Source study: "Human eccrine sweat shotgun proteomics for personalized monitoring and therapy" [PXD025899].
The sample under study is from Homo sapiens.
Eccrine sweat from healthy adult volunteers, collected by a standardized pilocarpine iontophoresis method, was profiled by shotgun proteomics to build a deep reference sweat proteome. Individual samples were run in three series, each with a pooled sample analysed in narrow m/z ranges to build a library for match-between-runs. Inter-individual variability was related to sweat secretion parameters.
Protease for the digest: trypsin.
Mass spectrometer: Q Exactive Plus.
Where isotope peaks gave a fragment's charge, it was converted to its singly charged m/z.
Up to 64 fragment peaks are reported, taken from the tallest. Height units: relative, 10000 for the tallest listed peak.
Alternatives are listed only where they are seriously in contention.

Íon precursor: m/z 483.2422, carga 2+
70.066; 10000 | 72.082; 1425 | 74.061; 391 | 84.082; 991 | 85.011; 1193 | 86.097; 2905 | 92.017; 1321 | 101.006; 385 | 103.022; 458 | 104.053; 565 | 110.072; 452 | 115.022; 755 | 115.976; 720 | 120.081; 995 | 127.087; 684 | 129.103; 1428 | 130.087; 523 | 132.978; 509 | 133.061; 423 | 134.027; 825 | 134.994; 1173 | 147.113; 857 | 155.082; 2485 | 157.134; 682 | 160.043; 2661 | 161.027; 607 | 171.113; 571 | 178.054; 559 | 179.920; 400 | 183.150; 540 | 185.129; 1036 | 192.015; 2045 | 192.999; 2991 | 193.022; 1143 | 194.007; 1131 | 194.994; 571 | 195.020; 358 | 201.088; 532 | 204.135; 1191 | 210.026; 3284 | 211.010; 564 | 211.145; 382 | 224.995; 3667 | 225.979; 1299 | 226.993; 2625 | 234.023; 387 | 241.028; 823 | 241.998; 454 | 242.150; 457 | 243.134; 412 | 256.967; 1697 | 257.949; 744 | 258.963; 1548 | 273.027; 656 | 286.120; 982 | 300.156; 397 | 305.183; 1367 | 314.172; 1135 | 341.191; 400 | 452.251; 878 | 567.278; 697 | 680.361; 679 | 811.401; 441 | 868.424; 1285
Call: PGMLDFTGK, 99%
Mods: none
Molecular formula: C43H68N10O13S
Theoretical neutral mass: 964.4688 Da
Precursor mass error: +1.1 ppm
Intensity explained: 39%
Bonds covered: 8 of 8
Species: Homo sapiens
Neutral mass: 964.470 Da
Stretches of unproven order: none
Explained peaks: imm(P) 70.066; imm(T) 74.061; imm(K-17) 84.082; imm(L/I) 86.097; imm(M) 104.053; imm(F) 120.081; a2 127.087; y1-18 129.103; y1-17 130.087; y1 147.113; b2 155.082; y2 204.135; b3 286.120; y3 305.183; y4 452.251; y5 567.278; y6 680.361; y7 811.401; y8 868.424